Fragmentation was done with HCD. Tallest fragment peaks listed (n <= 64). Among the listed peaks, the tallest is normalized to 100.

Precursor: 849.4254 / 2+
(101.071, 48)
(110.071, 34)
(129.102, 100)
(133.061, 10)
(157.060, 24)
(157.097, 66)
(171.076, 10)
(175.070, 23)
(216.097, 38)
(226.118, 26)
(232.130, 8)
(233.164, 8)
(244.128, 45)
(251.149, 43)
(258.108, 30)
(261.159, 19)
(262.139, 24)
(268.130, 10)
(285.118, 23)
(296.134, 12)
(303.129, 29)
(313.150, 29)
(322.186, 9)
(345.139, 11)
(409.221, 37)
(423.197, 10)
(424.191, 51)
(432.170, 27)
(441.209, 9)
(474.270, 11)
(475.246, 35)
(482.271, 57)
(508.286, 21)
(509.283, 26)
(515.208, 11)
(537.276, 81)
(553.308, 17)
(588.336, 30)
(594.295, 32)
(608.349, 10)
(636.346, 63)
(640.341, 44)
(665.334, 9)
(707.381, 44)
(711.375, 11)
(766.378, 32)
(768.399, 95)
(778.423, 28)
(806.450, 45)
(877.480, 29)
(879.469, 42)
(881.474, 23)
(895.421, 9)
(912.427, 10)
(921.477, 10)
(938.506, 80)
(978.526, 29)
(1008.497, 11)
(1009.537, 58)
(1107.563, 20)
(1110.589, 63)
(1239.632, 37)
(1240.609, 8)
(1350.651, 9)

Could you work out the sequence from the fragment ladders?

At charge 2+, a precursor m/z of 849.4254 gives a neutral mass of 1696.836 Da.

y-ion ladder, read starting at the C-terminus, from H2O plus a proton (19.018):
y1 133.061: +114.043 = N
y2 232.130: +99.069 = V
y4 482.271: +250.141 = possibly H + L/I (order not shown)
y5 553.308: +71.037 = A
y6 640.341: +87.033 = S
y7 711.375: +71.034 = A
y8 768.399: +57.024 = G
y9 881.474: +113.075 = L/I
y10 938.506: +57.032 = G
y11 1009.537: +71.031 = A
y12 1110.589: +101.052 = T
y13 1239.632: +129.043 = E
Taking the last y ion from MH+ leaves 458.21 = a gap, left open

b-ion series, N-terminus onward, starting at 1.007 (a proton):
b ion 157.097: +156.090 = possibly R, or G + V (order not shown)
b ion 244.128: +87.031 = S

The complement of y 1239.632 lies 215.09 from b 244.128: possibly N + T, or Q + S (order not shown)

Result: <156.090>S<215.09>ETAGLGASA<250.141>VN, incomplete where a mass is shown. L is written for L/I.

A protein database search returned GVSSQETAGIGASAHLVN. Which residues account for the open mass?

156.090 Da is GV, whose residues add up to 156.090.
215.09 Da is SQ, whose residues add up to 215.091.
250.141 Da is HL, whose residues add up to 250.143.
Total: 1696.838 Da calculated, 1696.836 Da from the precursor.

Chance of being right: 0.99
Peak assignments: y1 = 133.061, y2 = 232.130, y4 = 482.271, y5 = 553.308, y6 = 640.341, y7 = 711.375, y8 = 768.399, y9 = 881.474, y10 = 938.506, y11 = 1009.537, y12 = 1110.589, y13 = 1239.632, b2 = 157.097, b3 = 244.128, y10-NH3 = 921.477, y14-NH3 = 1350.651, b3-H2O = 226.118, b4-H2O = 313.150, b5-H2O = 441.209, a2 = 129.102, internal-SS-H2O = 157.060, internal-SS = 175.070, internal-SQ = 216.097, internal-HL = 251.149, internal-QE = 258.108, internal-SSQ-H2O = 285.118, internal-SAH = 296.134, internal-SSQ = 303.129, internal-AHL = 322.186, internal-SQE = 345.139, internal-SAHL = 409.221, internal-SSQE = 432.170, Q immonium = 101.071, H immonium = 110.071